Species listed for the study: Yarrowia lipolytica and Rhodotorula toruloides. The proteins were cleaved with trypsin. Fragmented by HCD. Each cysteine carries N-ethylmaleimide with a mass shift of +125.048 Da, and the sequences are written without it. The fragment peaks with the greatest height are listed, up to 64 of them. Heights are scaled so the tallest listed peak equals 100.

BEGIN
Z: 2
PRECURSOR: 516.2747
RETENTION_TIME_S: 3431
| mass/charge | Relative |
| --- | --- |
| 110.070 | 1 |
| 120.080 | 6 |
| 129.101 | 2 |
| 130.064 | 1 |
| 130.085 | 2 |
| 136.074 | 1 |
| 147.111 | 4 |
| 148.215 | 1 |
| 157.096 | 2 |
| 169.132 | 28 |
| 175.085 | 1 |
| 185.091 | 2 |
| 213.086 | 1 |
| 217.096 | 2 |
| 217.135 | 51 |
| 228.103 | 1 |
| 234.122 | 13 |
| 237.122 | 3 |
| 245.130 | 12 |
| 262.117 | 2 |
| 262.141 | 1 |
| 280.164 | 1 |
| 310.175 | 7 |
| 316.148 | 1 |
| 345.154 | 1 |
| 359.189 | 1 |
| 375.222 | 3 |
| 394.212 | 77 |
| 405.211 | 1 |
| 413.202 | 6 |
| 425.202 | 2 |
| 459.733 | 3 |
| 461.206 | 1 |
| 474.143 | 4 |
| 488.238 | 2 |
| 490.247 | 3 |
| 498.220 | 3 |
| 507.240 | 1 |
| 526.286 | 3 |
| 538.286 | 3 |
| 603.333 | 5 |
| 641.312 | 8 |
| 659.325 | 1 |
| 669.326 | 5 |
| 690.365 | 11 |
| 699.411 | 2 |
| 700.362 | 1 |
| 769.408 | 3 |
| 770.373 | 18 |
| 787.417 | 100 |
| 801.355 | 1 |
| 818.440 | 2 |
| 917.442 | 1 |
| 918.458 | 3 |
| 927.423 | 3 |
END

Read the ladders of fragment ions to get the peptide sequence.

The precursor's neutral mass is 1030.535 Da, given m/z 516.2747 and charge 2+.

Reading from the C-terminal end, the y series starts at water plus a proton (19.018):
y1 147.111: +128.093 = K
y2 262.141: +115.030 = D
y3 375.222: +113.081 = L/I
y4 490.247: +115.025 = D
y5 603.333: +113.086 = L/I
y6 690.365: +87.032 = S
y7 787.417: +97.052 = P
y8 918.458: +131.041 = M
Beyond the last y ion, up to the whole peptide (MH+): 113.08 = L/I

The peptide assignment is IMPSLDLDK, for which the calculated mass is 1030.537 Da. The masses do not tell L from I, so that choice is not read from the ladders.

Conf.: 0.99
Fragment assignments:
y1-H2O	129.101
y1-NH3	130.085
y1	147.111
int(PS-CO)	157.096
int(PS)	185.091
a2	217.135
b2	245.130
y2	262.141
int(SLD)	316.148
y3	375.222
y7 2+	394.212
int(PSLD)	413.202
y8 2+	459.733
y4	490.247
int(PSLDL)	526.286
y5	603.333
int(PSLDLD)	641.312
y6	690.365
y7-H2O	769.408
y7	787.417
y8	918.458